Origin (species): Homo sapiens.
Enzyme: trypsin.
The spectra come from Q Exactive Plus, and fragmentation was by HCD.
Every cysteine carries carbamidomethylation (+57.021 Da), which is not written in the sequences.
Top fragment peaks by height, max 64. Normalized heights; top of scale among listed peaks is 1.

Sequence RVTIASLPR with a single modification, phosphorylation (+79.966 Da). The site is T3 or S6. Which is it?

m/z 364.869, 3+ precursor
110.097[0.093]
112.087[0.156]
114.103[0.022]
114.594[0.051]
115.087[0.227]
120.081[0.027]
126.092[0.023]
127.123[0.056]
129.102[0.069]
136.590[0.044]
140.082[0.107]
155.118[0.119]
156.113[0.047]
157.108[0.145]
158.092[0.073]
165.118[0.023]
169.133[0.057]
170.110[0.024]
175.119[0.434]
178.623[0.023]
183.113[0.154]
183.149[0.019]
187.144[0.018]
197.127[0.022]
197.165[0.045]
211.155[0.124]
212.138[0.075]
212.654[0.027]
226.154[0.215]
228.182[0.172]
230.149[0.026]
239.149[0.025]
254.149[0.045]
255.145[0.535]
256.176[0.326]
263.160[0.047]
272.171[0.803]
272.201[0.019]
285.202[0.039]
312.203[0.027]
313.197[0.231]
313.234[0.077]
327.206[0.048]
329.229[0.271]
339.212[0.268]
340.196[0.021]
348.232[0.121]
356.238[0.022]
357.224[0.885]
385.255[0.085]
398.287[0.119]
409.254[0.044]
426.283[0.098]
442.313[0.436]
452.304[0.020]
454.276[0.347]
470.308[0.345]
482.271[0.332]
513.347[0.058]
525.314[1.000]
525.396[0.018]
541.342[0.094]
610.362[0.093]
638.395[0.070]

The modification is assigned to S6: RVTIAS[Phospho]LPR. There is a fit between b3 at 357.224, b4 at 470.308 and b5 at 541.342 and S6, and none between b3 at 357.224, b4 at 470.308 and b5 at 541.342 and T3.

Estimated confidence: 99%
Fragment annotation: 112.087 immonium R-NH3 | 120.081 b2-NH3++ | 136.590 y2++ | 157.108 y1-H2O | 158.092 y1-NH3 | 170.110 b3-H2O++ | 175.119 y1 | 228.182 a2 | 239.149 b2-NH3 | 255.145 y2-NH3 | 256.176 b2 | 263.160 y5-H3PO4++ | 272.171 y2 | 329.229 a3 | 339.212 b3-H2O | 340.196 b3-NH3 | 357.224 b3 | 385.255 y3 | 442.313 a4 | 454.276 y4-H3PO4 | 470.308 b4 | 513.347 a5 | 525.314 y5-H3PO4 | 541.342 b5 | 610.362 b6-H3PO4 | 638.395 y6-H3PO4